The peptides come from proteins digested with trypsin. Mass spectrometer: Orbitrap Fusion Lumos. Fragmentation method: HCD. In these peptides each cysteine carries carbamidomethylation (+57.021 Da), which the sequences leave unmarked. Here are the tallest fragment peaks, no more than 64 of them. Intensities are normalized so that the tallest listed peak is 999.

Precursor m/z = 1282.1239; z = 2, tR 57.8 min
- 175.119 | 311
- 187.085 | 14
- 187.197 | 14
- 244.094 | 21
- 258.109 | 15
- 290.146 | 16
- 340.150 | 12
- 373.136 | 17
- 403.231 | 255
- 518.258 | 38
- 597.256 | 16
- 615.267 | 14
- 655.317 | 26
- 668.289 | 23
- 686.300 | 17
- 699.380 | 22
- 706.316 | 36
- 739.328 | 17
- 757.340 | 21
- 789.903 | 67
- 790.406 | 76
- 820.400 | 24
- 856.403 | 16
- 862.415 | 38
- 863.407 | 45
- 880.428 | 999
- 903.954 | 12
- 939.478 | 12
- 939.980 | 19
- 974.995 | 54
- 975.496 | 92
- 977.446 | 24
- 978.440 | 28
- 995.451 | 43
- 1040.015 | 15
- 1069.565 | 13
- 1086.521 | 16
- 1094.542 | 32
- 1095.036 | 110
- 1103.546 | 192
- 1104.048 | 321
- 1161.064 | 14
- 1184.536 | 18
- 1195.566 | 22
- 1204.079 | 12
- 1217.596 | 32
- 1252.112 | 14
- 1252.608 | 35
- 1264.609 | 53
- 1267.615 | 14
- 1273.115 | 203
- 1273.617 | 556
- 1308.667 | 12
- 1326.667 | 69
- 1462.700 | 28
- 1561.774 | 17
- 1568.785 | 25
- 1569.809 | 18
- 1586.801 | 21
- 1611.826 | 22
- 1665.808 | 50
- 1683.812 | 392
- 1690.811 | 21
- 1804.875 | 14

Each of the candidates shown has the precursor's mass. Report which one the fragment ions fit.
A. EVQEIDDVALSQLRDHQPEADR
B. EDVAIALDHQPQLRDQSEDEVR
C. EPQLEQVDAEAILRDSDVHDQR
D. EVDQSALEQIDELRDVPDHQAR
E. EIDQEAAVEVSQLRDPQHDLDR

E = EIDQEAAVEVSQLRDPQHDLDR. Series b and y, matched ions: 4 for A, 5 for B, 3 for C, 2 for D and 20 for E.

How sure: almost certain
Explained peaks:
- y1, 175.119
- DQ internal, 244.094
- QE internal, 258.109
- y2, 290.146
- b3-H2O, 340.150
- DQE internal, 373.136
- y3, 403.231
- y4, 518.258
- b5-H2O, 597.256
- b5, 615.267
- y5, 655.317
- b6-H2O, 668.289
- b6, 686.300
- PQHDLD internal, 706.316
- b7-H2O, 739.328
- b7, 757.340
- y13++, 789.903
- y13++ isotope, 790.406
- b8, 856.403
- y7-H2O, 862.415
- y7-NH3, 863.407
- y7, 880.428
- y15++, 903.954
- y16++, 939.478
- y16++ isotope, 939.980
- y17++, 974.995
- y17++ isotope, 975.496
- y8-H2O, 977.446
- y8, 995.451
- y19-H2O++, 1094.542
- y19-NH3++, 1095.036
- y19++, 1103.546
- y19++ isotope, 1104.048
- y20++, 1161.064
- y21++, 1217.596
- prec-H2O++, 1273.115
- prec-NH3++, 1273.617
- y12-NH3, 1462.700
- y13-NH3, 1561.774
- b14, 1568.785
- b15-H2O, 1665.808
- b15, 1683.812
- y14-NH3, 1690.811